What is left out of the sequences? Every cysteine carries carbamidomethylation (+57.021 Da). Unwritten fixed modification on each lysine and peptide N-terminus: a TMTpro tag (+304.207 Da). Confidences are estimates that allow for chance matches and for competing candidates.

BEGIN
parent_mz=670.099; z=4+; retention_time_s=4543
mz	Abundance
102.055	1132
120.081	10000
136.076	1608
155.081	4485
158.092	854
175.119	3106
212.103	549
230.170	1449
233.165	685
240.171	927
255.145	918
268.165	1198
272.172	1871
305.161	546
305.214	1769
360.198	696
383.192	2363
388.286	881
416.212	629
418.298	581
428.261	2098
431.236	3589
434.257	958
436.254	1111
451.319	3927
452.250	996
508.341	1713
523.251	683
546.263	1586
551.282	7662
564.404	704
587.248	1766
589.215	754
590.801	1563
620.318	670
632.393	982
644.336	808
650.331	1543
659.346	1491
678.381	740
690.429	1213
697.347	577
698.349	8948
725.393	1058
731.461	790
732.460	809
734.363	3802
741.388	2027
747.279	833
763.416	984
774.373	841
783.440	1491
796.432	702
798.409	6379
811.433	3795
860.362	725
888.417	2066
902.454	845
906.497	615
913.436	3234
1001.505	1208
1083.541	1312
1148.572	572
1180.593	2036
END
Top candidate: EGENPAVFTGDTLFVAGCGK
How sure: 0.99
Modified residues: only the fixed ones | Explained intensity: 23% | Bonds covered: 8 of 19 | Neutral mass: 2676.367 Da | Residues whose order the peaks leave open: G2-E3, P5-A6, V7-V15, G17-C18
Labelled peaks: 120.081 is immonium F; 451.319 is y_1; 734.363 is b_4; 305.214 is whole tag; 508.341 is y_2; 268.165 is internal PAV; 102.055 is immonium E; 725.393 is y_4; 434.257 is b_1; 902.454 is b_6; 796.432 is y_5; 620.318 is b_3

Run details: The sample material stems from Arabidopsis thaliana. Proteins were proteolysed with trypsin. Precursors were fragmented using HCD; instrument: Q Exactive HF.